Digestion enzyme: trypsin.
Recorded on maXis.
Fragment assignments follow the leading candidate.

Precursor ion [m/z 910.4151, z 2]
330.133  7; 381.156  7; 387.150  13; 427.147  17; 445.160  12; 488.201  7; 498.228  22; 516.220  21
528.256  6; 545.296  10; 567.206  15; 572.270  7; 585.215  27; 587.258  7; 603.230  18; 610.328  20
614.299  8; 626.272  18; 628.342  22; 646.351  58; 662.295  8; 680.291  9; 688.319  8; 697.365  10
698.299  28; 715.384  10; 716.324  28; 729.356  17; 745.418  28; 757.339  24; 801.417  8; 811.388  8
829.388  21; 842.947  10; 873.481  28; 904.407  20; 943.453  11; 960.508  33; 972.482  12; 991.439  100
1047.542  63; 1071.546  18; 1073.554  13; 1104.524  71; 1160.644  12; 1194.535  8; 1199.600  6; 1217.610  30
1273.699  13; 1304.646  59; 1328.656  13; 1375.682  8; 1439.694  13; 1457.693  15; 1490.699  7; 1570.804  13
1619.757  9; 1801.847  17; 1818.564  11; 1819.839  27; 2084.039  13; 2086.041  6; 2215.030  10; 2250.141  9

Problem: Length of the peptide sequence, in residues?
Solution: 16 residues.

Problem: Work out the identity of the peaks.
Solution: y6 at 757.339, y7 at 904.407, y8 at 991.439, y9 at 1104.524, y10 at 1217.610, y11 at 1304.646, y12 at 1375.682, y13 at 1490.699, y14 at 1619.757, b3 at 330.133, b4 at 445.160, b6 at 603.230, b7 at 716.324, b8 at 829.388, b11 at 1194.535, y10-H2O at 1199.600, b4-H2O at 427.147, b6-H2O at 585.215, b7-H2O at 698.299, b8-H2O at 811.388, a7 at 688.319, parent at 1819.839, internal AEDA at 387.150

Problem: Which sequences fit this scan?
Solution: EAEDASLLSFMQGYMK
Assignment confidence: 99%

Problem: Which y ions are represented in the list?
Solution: y6, y7, y8, y9, y10, y11, y12, y13 and y14.

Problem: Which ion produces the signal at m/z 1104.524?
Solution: The peak at m/z 1104.524 is assigned to y9, which represents the last 9 residues (LSFMQGYMK), charge 1+.

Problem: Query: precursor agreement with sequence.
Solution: That is an error of -0.6 ppm, since the calculated m/z is 910.4157.